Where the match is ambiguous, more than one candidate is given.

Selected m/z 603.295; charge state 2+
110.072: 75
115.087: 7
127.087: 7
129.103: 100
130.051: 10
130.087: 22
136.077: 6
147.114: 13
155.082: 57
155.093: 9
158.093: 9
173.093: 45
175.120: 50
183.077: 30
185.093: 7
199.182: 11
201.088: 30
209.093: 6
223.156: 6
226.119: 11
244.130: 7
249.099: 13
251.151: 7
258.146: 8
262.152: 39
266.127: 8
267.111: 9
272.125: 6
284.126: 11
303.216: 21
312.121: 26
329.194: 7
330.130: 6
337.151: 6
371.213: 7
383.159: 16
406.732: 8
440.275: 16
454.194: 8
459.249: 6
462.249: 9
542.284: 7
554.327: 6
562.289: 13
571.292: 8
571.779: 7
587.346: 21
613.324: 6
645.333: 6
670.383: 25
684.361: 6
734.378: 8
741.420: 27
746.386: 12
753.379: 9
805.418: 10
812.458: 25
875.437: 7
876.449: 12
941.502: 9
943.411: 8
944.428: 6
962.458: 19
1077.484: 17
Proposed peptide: EAEAAM(+15.99)FHRK - confident
Chemical formula: C51H80N16O16S
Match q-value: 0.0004
From protein: Isoform M1 of Pyruvate kinase PKM (PKM, P14618-2)
Residues: 384-393
Residues the ladder does not order: E1-A2
Explained peaks: 147.114 [y1] | 303.216 [y2] | 440.275 [y3] | 587.346 [y4] | 734.378 [y5] | 805.418 [y6] | 876.449 [y7] | 201.088 [b2] | 330.130 [b3] | 129.103 [y1-H2O] | 130.087 [y1-NH3] | 670.383 [y5-CH4SO] | 741.420 [y6-CH4SO] | 812.458 [y7-CH4SO] | 941.502 [y8-CH4SO] | 183.077 [b2-H2O] | 312.121 [b3-H2O] | 383.159 [b4-H2O] | 454.194 [b5-H2O] | 173.093 [a2] | 571.292 [prec-CH4SO++] | 272.125 [AEA internal] | 110.072 [imm H]

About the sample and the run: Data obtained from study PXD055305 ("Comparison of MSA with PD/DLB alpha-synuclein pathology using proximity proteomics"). Sample from Homo sapiens. The sample was digested using trypsin. The instrument was Orbitrap Fusion, and the fragmentation method was HCD.